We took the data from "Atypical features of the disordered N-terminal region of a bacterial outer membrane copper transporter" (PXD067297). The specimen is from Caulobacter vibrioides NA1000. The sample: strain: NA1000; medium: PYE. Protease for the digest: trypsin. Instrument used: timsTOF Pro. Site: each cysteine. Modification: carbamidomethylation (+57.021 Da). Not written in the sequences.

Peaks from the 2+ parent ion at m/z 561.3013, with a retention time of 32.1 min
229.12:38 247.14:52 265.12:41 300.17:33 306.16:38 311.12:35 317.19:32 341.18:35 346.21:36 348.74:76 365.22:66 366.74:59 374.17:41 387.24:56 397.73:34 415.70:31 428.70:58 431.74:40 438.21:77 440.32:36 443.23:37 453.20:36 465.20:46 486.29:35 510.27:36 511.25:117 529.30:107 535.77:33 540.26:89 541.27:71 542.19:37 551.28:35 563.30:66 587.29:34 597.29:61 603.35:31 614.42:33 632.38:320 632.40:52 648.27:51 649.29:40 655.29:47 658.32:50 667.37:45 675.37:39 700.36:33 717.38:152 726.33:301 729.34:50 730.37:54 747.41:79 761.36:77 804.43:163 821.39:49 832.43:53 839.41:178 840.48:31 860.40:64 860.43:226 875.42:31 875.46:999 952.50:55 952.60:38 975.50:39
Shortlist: {"FVAGDPAVFAK": 0.99}
Error: -3.2 ppm | Cleavages seen: 8 of 10 | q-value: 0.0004 | Protein: Aspartate--tRNA(Asp/Asn) ligase (aspS, Q9A734) | Protein positions: 413-423 | Neutral mass: 1120.588 Da | Specificity: one end was not made by the enzyme | Order taken from the database: F1-V2, F9-A10
Annotation:
300.17 → b3-H2O
365.22 → y3
587.29 → b6
632.38 → y6
658.32 → b7
730.37 → y7-NH3
747.41 → y7
804.43 → y8
875.46 → y9
975.50 → b10